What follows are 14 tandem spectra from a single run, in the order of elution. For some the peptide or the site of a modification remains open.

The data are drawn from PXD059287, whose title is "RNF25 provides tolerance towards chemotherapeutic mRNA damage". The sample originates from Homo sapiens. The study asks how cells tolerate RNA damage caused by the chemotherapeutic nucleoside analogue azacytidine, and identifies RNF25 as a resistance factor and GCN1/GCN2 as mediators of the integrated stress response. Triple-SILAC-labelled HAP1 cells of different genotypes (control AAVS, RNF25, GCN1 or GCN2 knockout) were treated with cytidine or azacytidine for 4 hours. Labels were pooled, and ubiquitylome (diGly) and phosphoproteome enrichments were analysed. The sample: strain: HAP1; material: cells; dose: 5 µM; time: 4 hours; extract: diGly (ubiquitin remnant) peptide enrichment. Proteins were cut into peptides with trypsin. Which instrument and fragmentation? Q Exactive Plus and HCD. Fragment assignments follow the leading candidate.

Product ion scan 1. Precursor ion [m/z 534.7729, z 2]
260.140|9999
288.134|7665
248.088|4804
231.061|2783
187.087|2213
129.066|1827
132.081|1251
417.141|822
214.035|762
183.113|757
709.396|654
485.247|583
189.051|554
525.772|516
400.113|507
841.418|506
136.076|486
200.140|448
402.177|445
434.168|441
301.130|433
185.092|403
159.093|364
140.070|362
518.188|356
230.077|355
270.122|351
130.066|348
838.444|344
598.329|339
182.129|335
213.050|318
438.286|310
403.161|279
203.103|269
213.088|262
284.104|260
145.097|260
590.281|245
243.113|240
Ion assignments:
- 438.286: y(4)
- 709.396: y(7)
- 838.444: y(8)
- 213.088: b(2)-18
- 203.103: a(2)
- 525.772: prec-18(2+)
Candidates:
1. ETEGDVTSVK[+4.0251] (uncertain)

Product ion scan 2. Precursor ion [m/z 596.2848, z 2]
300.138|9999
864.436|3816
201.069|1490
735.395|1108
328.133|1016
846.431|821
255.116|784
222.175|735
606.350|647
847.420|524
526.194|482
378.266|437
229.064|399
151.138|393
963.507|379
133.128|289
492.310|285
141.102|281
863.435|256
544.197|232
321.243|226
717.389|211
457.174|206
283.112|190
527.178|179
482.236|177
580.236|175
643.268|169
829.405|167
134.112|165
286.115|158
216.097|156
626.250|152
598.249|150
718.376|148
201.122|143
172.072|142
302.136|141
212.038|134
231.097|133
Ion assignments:
- 151.138: y(1)
- 222.175: y(2)
- 321.243: y(3)
- 378.266: y(4)
- 492.310: y(5)
- 606.350: y(6)
- 735.395: y(7)
- 864.436: y(8)
- 963.507: y(9)
- 328.133: b(2)
- 457.174: b(3)
- 133.128: y(1)-18
- 134.112: y(1)-17
- 717.389: y(7)-18
- 846.431: y(8)-18
- 201.069: a(1)
- 300.138: a(2)
- 172.072: int. NG
- 286.115: int. NNG
Candidates:
1. C[+125.0477]VEENNGVAK[+4.0251] (probable)

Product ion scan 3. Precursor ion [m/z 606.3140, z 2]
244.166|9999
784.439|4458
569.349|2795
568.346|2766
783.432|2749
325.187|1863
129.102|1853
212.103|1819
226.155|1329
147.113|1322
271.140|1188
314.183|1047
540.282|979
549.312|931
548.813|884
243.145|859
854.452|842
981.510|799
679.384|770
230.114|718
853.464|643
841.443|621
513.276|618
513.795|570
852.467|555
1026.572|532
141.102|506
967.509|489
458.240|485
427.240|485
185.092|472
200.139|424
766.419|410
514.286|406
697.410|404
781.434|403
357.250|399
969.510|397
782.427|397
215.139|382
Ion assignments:
- 513.276: y(4)
- 841.443: y(7)
- 969.510: y(8)
- 215.139: a(2)
Candidates:
1. ELQSQIQEAR[+10.0083] (uncertain)
2. EIAIVHSDAEK (outside chance)
More than one peptide fits the precursor and some of the fragments.

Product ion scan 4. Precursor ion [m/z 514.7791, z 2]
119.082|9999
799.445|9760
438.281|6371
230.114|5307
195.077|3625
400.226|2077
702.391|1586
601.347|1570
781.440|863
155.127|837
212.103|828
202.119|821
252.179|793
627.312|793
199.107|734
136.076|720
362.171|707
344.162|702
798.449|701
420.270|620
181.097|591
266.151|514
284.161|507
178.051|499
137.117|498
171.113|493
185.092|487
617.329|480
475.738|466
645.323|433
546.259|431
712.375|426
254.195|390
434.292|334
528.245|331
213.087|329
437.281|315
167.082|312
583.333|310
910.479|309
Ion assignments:
- 155.127: y(1)
- 254.195: y(2)
- 438.281: y(4)
- 601.347: y(5)
- 702.391: y(6)
- 799.445: y(7)
- 400.226: y(7)(2+)
- 230.114: b(2)
- 137.117: y(1)-18
- 420.270: y(4)-18
- 583.333: y(5)-18
- 781.440: y(7)-18
- 910.479: y(8)-17
- 212.103: b(2)-18
- 213.087: b(2)-17
- 202.119: a(2)
- 167.082: int. PS-18
- 171.113: int. PT-28
- 181.097: int. PT-18
- 185.092: int. PS
- 199.107: int. PT
- 266.151: int. PSV-18
- 284.161: int. PSV
- 344.162: int. PTY-18
- 362.171: int. PTY
- 546.259: int. PTYPS
- 645.323: int. PTYPSV
- 136.076: immonium Y
Candidates:
1. TQPTYPSVK[+8.0142] (secure)
Mods: a heavy SILAC label on K9
Precursor mass error: +0.7 ppm
Share of listed intensity explained: 68%
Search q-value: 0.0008
Order not fixed by the main ion series: T1-Q2, P6-S7

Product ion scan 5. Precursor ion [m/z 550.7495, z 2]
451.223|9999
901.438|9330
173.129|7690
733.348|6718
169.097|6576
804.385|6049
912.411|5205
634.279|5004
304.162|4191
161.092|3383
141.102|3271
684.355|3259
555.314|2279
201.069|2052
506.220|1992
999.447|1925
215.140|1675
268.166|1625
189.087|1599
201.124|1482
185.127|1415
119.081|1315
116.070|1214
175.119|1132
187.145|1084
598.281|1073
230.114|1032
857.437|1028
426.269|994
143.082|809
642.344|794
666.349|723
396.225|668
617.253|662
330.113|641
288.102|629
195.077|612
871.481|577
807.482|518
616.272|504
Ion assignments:
- 185.127: y(1)
- 426.269: y(3)
- 555.314: y(4)
- 684.355: y(5)
- 912.411: y(6)
- 999.447: y(7)
- 189.087: b(2)
- 666.349: y(5)-18
- 161.092: a(2)
Candidates:
1. TSC[+125.0477]EEQIR[+10.0083] (probable)

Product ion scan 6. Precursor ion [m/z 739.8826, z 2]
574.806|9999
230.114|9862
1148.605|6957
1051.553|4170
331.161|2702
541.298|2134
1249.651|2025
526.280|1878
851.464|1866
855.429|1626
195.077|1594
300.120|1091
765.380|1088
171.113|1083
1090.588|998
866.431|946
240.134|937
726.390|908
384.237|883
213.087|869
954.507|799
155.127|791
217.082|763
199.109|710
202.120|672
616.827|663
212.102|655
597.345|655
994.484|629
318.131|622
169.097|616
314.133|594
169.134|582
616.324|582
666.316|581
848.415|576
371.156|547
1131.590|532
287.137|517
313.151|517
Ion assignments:
- 155.127: y(1)
- 384.237: y(3)
- 597.345: y(5)
- 726.390: y(6)
- 855.429: y(7)
- 954.507: y(8)
- 1051.553: y(9)
- 526.280: y(9)(2+)
- 1148.605: y(10)
- 574.806: y(10)(2+)
- 1249.651: y(11)
- 230.114: b(2)
- 331.161: b(3)
- 616.324: y(11)-18(2+)
- 212.102: b(2)-18
- 213.087: b(2)-17
- 313.151: b(3)-18
- 314.133: b(3)-17
- 202.120: a(2)
- 171.113: int. TP-28
- 199.109: int. TP
- 616.827: y(11)-18(2+)+i
Candidates:
1. TQTPPVEENVTQK[+8.0142] (secure)
Mods: a heavy SILAC label on K13
Precursor mass error: +0.2 ppm
Share of listed intensity explained: 75%
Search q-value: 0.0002
Order not fixed by the main ion series: T1-Q2, N9-V10, T11-Q12

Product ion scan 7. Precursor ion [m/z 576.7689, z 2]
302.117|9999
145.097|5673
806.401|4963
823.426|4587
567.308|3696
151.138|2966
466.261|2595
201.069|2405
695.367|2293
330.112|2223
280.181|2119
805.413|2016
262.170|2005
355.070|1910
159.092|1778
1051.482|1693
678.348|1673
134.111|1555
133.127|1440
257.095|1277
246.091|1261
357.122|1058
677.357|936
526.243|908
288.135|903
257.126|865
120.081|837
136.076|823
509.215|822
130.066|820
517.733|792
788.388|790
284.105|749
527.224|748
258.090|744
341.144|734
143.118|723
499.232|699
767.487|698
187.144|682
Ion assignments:
- 151.138: y(1)
- 280.181: y(2)
- 466.261: y(3)
- 567.308: y(4)
- 695.367: y(5)
- 823.426: y(6)
- 1051.482: y(7)
- 526.243: y(7)(2+)
- 330.112: b(2)
- 133.127: y(1)-18
- 134.111: y(1)-17
- 262.170: y(2)-18
- 677.357: y(5)-18
- 805.413: y(6)-18
- 806.401: y(6)-17
- 517.733: y(7)-17(2+)
- 302.117: a(2)
- 257.126: int. QQ
- 288.135: int. TW
- 357.122: int. C[+125.0477]Q
- 159.092: immonium W
Candidates:
1. TC[+125.0477]QQTWEK[+4.0251] (probable)

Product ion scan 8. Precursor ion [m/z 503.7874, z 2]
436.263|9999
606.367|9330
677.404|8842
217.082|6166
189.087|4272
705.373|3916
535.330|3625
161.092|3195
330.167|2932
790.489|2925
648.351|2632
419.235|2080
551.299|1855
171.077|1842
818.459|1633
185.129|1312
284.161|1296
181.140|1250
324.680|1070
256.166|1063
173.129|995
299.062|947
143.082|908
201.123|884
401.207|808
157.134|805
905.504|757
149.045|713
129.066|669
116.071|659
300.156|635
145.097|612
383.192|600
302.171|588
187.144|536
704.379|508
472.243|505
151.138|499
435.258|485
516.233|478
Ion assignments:
- 181.140: y(1)
- 436.263: y(4)
- 535.330: y(5)
- 606.367: y(6)
- 677.404: y(7)
- 790.489: y(8)
- 217.082: b(2)
- 330.167: b(3)
- 401.207: b(4)
- 472.243: b(5)
- 419.235: y(4)-17
- 383.192: b(4)-18
- 189.087: a(2)
- 302.171: a(3)
- 143.082: int. AA
- 157.134: int. LA-28
- 185.129: int. LA
- 256.166: int. LAA
- 300.156: int. DLA
Candidates:
1. TDLAAVPASR[+6.0201] (secure)
Mods: a heavy SILAC label on R10
Precursor mass error: +5.2 ppm
Share of listed intensity explained: 69%
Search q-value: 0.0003
Order not fixed by the main ion series: T1-D2, P7-S9

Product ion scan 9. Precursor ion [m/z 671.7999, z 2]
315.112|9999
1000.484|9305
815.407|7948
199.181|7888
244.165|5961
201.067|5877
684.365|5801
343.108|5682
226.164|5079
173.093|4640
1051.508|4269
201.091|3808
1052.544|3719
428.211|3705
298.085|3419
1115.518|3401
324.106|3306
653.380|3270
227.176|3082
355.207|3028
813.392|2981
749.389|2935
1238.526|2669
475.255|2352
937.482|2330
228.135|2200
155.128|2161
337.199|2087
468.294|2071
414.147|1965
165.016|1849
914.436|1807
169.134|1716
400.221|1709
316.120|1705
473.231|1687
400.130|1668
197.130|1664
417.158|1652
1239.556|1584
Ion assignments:
- 155.128: y(1)
- 226.164: y(2)
- 355.207: y(3)
- 468.294: y(4)
- 684.365: y(6)
- 815.407: y(7)
- 1000.484: y(9)
- 343.108: b(2)
- 400.130: b(3)
- 337.199: y(3)-18
- 315.112: a(2)
- 414.147: int. C[+125.0477]GQ
Candidates:
1. NC[+125.0477]GQMSEIEAK[+8.0142] (probable)

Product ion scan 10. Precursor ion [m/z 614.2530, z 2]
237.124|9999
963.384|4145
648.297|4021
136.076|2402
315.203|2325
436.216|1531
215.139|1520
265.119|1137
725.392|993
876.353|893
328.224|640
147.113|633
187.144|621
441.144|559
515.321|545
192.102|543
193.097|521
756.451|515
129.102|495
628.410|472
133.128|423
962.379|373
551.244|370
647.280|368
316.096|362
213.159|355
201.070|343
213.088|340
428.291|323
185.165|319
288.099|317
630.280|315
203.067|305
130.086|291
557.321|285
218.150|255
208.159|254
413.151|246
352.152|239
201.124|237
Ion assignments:
- 208.159: y(2)
- 436.216: y(3)
- 551.244: y(4)
- 648.297: y(5)
- 876.353: y(6)
- 963.384: y(7)
- 265.119: b(2)
- 352.152: b(3)
- 133.128: y(1)-18
- 630.280: y(5)-18
- 237.124: a(2)
- 213.088: int. PD
- 288.099: int. SC[+125.0477]-28
- 316.096: int. SC[+125.0477]
- 413.151: int. SC[+125.0477]P
- 441.144: int. C[+125.0477]PD
- 136.076: immonium Y
Candidates:
1. TYSC[+125.0477]PDC[+125.0477]GK[+4.0251] (probable)

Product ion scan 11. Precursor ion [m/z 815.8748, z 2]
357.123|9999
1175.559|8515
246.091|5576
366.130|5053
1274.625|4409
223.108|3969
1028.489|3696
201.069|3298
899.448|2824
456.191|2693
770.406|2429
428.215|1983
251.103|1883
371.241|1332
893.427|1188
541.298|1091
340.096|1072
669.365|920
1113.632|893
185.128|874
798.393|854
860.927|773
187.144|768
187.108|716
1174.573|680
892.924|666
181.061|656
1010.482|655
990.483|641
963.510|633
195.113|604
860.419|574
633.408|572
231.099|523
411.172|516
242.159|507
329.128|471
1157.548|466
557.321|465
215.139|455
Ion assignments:
- 185.128: y(1)
- 428.215: y(4)
- 541.298: y(5)
- 669.365: y(6)
- 770.406: y(7)
- 899.448: y(8)
- 1028.489: y(9)
- 1175.559: y(10)
- 1274.625: y(11)
- 357.123: b(2)
- 456.191: b(3)
- 1010.482: y(9)-18
- 1157.548: y(10)-18
- 340.096: b(2)-17
- 201.069: a(1)
- 329.128: a(2)
- 231.099: int. ET
Candidates:
1. C[+125.0477]QVFEETQIGGER[+10.0083] (probable)

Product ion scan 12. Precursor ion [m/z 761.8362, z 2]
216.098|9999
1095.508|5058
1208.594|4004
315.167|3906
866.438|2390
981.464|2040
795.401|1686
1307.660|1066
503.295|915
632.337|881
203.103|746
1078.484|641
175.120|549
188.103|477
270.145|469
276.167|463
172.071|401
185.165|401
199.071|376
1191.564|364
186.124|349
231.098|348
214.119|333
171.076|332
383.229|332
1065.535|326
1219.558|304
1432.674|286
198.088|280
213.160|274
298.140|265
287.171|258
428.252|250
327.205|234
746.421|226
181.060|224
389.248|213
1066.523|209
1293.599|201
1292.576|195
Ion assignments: none made
Candidates: no peptide assigned

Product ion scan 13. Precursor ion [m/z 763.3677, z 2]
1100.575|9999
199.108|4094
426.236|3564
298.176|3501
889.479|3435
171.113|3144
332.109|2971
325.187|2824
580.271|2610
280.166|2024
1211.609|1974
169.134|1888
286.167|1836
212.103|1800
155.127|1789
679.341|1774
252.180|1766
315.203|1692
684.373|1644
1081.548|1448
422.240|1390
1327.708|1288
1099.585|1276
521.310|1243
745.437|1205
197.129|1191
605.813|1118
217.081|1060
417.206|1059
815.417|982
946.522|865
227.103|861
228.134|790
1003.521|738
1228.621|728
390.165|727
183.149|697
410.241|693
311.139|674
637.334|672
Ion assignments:
- 155.127: y(1)
- 1081.548: y(9)
- 217.081: b(2)
- 332.109: b(3)
Candidates:
1. TDDLSNDVC[+125.0477]AVLK[+8.0142] (uncertain)

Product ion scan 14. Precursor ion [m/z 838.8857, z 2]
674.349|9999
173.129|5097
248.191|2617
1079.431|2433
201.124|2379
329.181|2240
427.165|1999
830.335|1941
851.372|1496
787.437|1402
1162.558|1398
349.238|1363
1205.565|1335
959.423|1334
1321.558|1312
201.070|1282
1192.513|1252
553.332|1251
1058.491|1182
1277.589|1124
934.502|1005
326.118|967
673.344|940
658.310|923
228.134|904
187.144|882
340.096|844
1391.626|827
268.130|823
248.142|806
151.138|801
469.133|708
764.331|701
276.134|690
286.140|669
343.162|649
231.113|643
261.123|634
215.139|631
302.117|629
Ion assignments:
- 151.138: y(1)
- 248.191: y(2)
- 349.238: y(3)
- 674.349: y(5)
- 787.437: y(6)
- 934.502: y(7)
- 1162.558: y(8)
- 1277.589: y(9)
- 1391.626: y(10)
- 286.140: b(3)
- 268.130: b(3)-18
- 343.162: int. DLN
- 427.165: int. PC[+125.0477]T
Candidates:
1. GDLNDC[+125.0477]FIPC[+125.0477]TPK[+4.0251] (probable)